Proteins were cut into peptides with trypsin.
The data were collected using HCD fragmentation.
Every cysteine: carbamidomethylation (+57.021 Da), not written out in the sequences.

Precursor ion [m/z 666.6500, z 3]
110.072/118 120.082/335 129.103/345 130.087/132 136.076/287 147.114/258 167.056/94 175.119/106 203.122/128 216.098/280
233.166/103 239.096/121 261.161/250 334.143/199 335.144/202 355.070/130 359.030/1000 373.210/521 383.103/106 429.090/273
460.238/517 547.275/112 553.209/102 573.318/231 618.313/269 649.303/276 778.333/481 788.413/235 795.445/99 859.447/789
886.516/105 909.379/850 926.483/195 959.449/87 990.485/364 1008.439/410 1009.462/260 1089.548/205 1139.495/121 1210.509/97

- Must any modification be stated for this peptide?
  Affirmative: oxidation on M1.

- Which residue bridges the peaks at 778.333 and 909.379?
  With a residue mass of 131.040, methionine (M) matches the gap of 131.046.

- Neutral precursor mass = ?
  The expression (m/z − 1.00728) × 3 evaluates to 1996.928 Da.

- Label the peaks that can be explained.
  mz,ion
147.114,y1 +K
373.210,y3 +PE
547.275,y5 +SS
618.313,y6 +A
778.333,y7 +C
909.379,y8 +M
1008.439,y9 +V
1139.495,y10 +M
1210.509,y11 +A
460.238,b4
573.318,b5 +L
788.413,b7 +SQ
859.447,b8 +A
990.485,b9 +M
1089.548,b10 +V
129.103,y1-H2O
130.087,y1-NH3
795.445,b8-CH4SO
926.483,b9-CH4SO
216.098,internal-SQ

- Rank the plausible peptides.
  M(ox)RGVLSQAMVMCASSPEK
Confidence: 99%

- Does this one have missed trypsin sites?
  1 missed, following R2.

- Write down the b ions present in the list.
  b4, b5, b7, b8, b9 and b10.

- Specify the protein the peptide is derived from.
  Aminoacyl tRNA synthase complex-interacting multifunctional protein 1 (AIMP1, Q12904), residues 218 to 235.

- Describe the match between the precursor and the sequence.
  Theoretical m/z = 666.6474, thus error = +4.0 ppm.